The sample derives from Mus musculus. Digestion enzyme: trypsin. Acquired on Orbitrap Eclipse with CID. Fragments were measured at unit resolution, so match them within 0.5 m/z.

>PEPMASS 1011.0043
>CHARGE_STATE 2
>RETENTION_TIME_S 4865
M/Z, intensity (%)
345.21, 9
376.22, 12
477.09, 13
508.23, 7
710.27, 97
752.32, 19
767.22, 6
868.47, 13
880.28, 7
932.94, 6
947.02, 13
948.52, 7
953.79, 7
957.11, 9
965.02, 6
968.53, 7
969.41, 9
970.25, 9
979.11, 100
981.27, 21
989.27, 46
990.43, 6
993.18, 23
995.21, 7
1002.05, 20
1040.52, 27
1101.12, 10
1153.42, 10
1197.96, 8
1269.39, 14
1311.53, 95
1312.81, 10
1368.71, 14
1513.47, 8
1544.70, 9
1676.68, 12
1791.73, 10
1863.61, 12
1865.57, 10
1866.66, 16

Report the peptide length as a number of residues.
Residues: 13.

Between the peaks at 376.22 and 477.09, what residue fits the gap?
Difference 100.87, in line with threonine (T) (residue mass 101.05).

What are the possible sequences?
1. [TMT6plex]-DYSDGTIC[Carbamidomethyl]QFQTK[TMT6plex] | 99%

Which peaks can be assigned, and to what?
b1 at 345.21; y1 at 376.22; y2 at 477.09; b2 at 508.23; b4 at 710.27; y4 at 752.32; b5 at 767.22; b6 at 868.47; y5 at 880.28; b7 at 981.27; parent-H2O²⁺ at 1002.05; y6 at 1040.52; y7 at 1153.42; b9 at 1269.39; y9 at 1311.53; y11 at 1513.47; b11 at 1544.70; y12 at 1676.68

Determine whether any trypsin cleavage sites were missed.
None.

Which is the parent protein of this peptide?
Golgin subfamily A member 7B (GOLGA7B, Q9D428), residues 26 to 38.

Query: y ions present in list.
y1, y2, y4, y5, y6, y7, y9, y11 and y12.

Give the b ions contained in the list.
b1, b2, b4, b5, b6, b7, b9 and b11.